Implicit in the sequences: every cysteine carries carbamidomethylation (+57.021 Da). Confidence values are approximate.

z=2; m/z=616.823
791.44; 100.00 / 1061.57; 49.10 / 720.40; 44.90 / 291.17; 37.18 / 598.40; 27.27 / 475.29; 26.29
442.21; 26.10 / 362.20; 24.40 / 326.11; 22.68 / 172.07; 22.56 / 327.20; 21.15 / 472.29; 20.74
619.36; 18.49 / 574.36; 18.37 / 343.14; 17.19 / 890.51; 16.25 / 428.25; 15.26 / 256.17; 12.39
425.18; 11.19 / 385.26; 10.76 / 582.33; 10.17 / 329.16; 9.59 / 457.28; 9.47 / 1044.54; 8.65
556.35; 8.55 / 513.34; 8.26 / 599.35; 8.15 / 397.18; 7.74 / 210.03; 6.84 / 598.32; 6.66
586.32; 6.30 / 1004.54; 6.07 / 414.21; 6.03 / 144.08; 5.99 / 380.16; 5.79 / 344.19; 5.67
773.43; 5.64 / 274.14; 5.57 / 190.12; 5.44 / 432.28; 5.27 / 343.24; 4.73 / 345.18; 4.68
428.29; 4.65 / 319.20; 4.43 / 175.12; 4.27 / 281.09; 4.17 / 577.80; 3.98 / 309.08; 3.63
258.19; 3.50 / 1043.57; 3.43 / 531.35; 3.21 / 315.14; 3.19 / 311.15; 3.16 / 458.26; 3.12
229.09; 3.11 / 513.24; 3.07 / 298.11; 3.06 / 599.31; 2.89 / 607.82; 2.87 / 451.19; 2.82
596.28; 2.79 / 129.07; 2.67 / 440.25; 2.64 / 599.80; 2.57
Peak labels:
y1 +R 175.12
y3 +PI 385.26
y4 +S 472.29
y5 +F 619.36
y6 +T 720.40
y7 +A 791.44
y8 +V 890.51
y10 +GN 1061.57
b1 +[Carbamyl]-Q 172.07
b2 +G 229.09
b3 +N 343.14
b4 +V 442.21
b5 +A 513.24
y7-H2O 773.43
y10-H2O 1043.57
y10-NH3 1044.54
b3-NH3 326.11
b4-NH3 425.18
b6-H2O 596.28
a1 144.08
a3 315.14
a4 414.21
precursor-H2O 2+ 607.82
Putative peptide: [Carbamyl]-QGNVATFSPIR
Assignment confidence: 90%
Bonds covered: 9 of 10
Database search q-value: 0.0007
Organism: Dehalococcoides mccartyi
Observed mass: 1231.631 Da
Order taken from the database: P9-I10

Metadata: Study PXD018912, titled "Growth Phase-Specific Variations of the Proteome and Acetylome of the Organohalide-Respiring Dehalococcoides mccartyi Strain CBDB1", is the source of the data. The biological source of the sample is Dehalococcoides mccartyi CBDB1. Proteolysis was carried out with trypsin.